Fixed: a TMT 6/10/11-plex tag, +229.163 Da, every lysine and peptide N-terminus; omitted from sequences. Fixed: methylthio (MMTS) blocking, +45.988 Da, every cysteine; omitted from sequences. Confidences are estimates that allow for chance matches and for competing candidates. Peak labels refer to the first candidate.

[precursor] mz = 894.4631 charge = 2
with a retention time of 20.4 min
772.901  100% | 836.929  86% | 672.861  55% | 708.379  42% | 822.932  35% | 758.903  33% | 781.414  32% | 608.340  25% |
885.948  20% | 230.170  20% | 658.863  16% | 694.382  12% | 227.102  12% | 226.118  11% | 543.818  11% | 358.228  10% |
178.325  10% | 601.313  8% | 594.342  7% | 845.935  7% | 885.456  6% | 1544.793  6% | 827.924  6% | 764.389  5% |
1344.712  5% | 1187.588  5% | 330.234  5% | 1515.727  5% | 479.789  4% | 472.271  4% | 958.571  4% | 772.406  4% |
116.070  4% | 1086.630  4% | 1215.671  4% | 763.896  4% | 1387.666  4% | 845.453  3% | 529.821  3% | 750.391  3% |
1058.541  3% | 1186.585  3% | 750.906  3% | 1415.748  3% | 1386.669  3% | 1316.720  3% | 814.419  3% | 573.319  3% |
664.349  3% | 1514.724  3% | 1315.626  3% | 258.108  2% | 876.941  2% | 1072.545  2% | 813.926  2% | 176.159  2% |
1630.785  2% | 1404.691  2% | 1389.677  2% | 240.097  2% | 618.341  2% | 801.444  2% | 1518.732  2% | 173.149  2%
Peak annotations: [(116.07, "y_1"), (358.23, "b_1"), (472.27, "b_2"), (601.31, "b_3"), (958.57, "b_4"), (1086.63, "b_5"), (543.82, "b_5^2+"), (1215.67, "b_6"), (608.34, "b_6^2+"), (1344.71, "b_7"), (672.86, "b_7^2+"), (1415.75, "b_8"), (708.38, "b_8^2+"), (1544.79, "b_9"), (772.90, "b_9^2+"), (836.93, "b_10^2+"), (226.12, "y_2-H2O"), (227.10, "y_2-NH3"), (664.35, "b_7-NH3^2+"), (763.90, "b_9-H2O^2+"), (764.39, "b_9-NH3^2+"), (827.92, "b_10-H2O^2+"), (330.23, "a_1"), (573.32, "a_3"), (1316.72, "a_7"), (885.46, "precursor-H2O^2+"), (885.95, "precursor-NH3^2+"), (240.10, "QE-H2O internal"), (258.11, "QE internal"), (230.17, "whole tag")]
Best candidate: QNEKQEEAEQP (0.99)
Theoretical neutral mass: 1786.9103 Da; Error: +0.8 ppm; Intensity explained: 67%; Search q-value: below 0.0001; Protein: Protein preY, mitochondrial (Pyurf, Q9D1C3); Residues: 102-112; Precursor neutral mass: 1786.912 Da

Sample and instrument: This sample is of Mus musculus origin. The sample: strain: C57BL/6J; material: quadriceps muscle; extract: TiO2 phosphopeptide enrichment (acetyl-lysine flow-through); sex: male; mixed groups: young, aged, aged + Corylin, pooled reference. The peptides come from proteins digested with trypsin. MS instrument: Orbitrap Fusion Lumos.